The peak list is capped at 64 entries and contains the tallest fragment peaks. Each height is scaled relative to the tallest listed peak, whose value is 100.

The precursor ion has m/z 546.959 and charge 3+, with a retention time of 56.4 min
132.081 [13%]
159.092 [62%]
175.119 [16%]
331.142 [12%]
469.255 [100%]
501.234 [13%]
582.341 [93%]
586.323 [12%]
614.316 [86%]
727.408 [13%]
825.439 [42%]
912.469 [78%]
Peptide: KADEGLISGWLFFR (prob. 0.99)
Modifications: none
Formula: C78H115N19O20
Calculated mass: 1637.8566 Da
Bonds covered: 7 of 13
Observed mass: 1637.855 Da
Ion assignments:
175.119,y1
469.255,y3
582.341,y4
825.439,y6
912.469,y7
501.234,b5
614.316,b6
727.408,b7
586.323,a6
331.142,internal SGW
159.092,Imm-W

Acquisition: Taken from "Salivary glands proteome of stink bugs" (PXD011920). Enzyme: trypsin. The measurements were made on Q Exactive Plus.